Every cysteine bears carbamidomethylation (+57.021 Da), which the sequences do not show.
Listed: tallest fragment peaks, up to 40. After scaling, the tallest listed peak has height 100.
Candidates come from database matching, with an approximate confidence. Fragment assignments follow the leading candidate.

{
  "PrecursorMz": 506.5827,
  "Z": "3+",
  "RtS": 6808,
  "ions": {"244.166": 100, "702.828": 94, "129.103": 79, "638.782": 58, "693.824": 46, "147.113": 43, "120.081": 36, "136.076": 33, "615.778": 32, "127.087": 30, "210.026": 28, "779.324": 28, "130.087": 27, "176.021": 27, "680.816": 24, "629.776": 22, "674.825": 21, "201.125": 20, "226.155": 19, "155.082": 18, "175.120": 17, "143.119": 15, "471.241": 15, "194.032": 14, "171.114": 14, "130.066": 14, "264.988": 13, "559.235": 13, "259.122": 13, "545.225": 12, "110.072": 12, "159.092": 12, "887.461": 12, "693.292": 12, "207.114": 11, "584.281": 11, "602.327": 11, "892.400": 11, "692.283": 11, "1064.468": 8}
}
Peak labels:
| m/z | ion |
|---|---|
| 147.113 | y(1) |
| 702.828 | y(12) 2+ |
| 171.114 | b(2) |
| 129.103 | y(1)-H2O |
| 130.087 | y(1)-NH3 |
| 584.281 | y(10)-NH3 2+ |
| 693.824 | y(12)-H2O 2+ |
| 143.119 | a(2) |
| 136.076 | imm. Y |
| 159.092 | imm. W |
Call: LGYQDVGSWTILK with a calcium ion in place of two protons (+37.947 Da); the site is not settled (0.35)

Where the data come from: Peptides were generated by digestion with trypsin. The instrument was Q Exactive.